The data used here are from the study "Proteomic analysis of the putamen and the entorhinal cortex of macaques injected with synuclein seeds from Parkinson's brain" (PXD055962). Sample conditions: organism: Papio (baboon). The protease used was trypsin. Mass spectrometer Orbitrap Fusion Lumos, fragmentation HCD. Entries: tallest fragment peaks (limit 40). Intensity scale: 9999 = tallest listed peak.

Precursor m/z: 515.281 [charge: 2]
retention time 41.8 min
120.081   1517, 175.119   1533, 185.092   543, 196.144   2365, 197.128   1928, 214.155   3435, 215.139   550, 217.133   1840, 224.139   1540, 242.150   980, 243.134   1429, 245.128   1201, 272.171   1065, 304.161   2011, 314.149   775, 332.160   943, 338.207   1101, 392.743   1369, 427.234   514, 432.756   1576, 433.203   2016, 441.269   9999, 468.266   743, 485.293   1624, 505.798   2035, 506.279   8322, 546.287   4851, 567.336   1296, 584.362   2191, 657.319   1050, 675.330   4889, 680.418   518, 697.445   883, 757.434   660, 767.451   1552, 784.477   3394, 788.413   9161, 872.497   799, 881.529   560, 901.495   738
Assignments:
  175.12 y1
  214.16 a2
  215.14 int LE-CO
  224.14 b2-H2O
  242.15 b2
  243.13 int LE
  304.16 y2
  338.21 b3-NH3
  433.20 y3
  506.28 precursor-H2O 2+
  546.29 y4
  657.32 y5-H2O
  675.33 y5
  788.41 y6
  901.50 y7
Peptide candidates:
#1 QILELEER - strong
Modified residues: none
Explained intensity: 51%
Bonds covered: 7 of 7
Neutral mass: 1028.547 Da
Order taken from the database: none